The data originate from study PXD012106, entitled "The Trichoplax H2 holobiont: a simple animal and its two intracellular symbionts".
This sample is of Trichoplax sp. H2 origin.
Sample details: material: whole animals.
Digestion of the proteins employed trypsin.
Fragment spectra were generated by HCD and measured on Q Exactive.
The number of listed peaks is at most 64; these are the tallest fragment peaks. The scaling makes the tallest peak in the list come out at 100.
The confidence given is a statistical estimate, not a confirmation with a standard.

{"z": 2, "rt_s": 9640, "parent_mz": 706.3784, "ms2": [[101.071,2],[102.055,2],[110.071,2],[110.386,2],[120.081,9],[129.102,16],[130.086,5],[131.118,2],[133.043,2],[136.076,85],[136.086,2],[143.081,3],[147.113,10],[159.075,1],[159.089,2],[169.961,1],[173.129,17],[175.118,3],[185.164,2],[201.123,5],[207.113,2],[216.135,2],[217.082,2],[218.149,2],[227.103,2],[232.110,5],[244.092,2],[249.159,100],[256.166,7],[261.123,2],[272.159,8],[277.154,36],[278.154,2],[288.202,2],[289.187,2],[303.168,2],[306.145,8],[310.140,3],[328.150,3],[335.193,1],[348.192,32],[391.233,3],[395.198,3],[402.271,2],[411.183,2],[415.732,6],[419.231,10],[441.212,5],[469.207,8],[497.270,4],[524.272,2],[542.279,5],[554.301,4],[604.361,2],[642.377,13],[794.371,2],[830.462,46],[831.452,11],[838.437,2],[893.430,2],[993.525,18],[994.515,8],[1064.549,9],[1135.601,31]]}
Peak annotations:
- y1, 147.113
- y2, 218.149
- y3, 289.187
- y4, 402.271
- y6, 604.361
- y8, 830.462
- y8^2, 415.732
- y9, 993.525
- y9^2, 497.270
- y11, 1135.601
- b2, 277.154
- b3, 348.192
- b4, 419.231
- y1-H2O, 129.102
- y1-NH3, 130.086
- y2-NH3, 201.123
- y3-NH3, 272.159
- y10-NH3^2, 524.272
- a2, 249.159
- a4, 391.233
- internal AA, 143.081
- internal PE, 227.103
- internal IAA, 256.166
- internal YP, 261.123
- internal AAY, 306.145
- internal PET-H2O, 310.140
- internal PET, 328.150
- internal PETTL, 542.279
- Imm-E, 102.055
- Imm-Y, 136.076
Candidate peptides:
- YIAAYPETTLAAK (near certain)
Modified residues: none
Formula: C66H102N14O20
Monoisotopic mass: 1410.7395 Da
Matched intensity: 77%
Cleavages seen: 9 of 12
Source protein: Aminopeptidase (TRIADDRAFT_63982, B3S0G5)
Precursor neutral mass: 1410.742 Da
Order taken from the database: Y1-I2, P6-E7